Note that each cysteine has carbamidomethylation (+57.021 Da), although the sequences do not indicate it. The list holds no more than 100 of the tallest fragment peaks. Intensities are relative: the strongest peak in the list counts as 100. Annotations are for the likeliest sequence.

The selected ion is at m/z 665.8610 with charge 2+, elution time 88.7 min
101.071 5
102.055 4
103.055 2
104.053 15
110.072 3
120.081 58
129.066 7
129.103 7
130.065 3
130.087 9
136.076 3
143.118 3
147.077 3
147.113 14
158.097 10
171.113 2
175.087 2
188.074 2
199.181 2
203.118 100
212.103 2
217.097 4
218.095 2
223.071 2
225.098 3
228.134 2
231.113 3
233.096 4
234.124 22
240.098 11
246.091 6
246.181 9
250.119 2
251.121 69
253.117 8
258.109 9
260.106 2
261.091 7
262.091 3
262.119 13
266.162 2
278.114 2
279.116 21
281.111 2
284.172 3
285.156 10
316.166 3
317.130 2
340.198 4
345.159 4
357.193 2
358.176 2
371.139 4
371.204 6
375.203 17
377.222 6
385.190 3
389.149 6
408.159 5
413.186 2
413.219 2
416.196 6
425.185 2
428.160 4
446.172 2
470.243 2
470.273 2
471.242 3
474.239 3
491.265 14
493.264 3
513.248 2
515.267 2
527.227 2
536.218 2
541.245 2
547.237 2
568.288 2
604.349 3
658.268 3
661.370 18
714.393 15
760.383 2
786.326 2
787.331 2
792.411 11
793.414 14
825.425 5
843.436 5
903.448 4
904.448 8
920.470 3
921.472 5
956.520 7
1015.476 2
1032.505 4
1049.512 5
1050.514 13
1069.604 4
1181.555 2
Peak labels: y1 +K at 147.113 | y2 +H at 284.172 | y3 +S at 371.204 | y4 +V at 470.273 | y7 +EPF at 843.436 | y8 +I at 956.520 | y9 +L at 1069.604 | b2 +NF at 262.119 | b3 +L at 375.203 | y1-H2O at 129.103 | y1-NH3 at 130.087 | y2-H2O at 266.162 | y7-H2O at 825.425 | y7-H2O 2+ at 413.219 | b3-H2O at 357.193 | b3-NH3 at 358.176 | a2 at 234.124 | internal PFVSH at 568.288 | imm E at 102.055 | imm H at 110.072 | imm F at 120.081
Likeliest peptide: NFLIEPFVSHK
ID confidence: secure
Not ruled out: -
Modifications: none | Elemental formula: C64H95N15O16 | Precursor mass error: -0.5 ppm | Intensity explained: 26% | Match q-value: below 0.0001
Apparently also in the isolation window: FMEQMGINMVK, 2+, precursor 664.31. Ions: y2 at 246.181 | b2 at 279.116 | y3 at 377.222 | b3 at 408.159 | y4 at 491.265 | b4 at 536.218 | y5 at 604.349 | y6 at 661.370 | y7 at 792.411 | y8 at 920.470 | y9 at 1049.512

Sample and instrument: Species of origin: Dicentrarchus labrax. The sample: material: liver; time: 85 days of feeding. Digest: trypsin. Recorded on Q Exactive.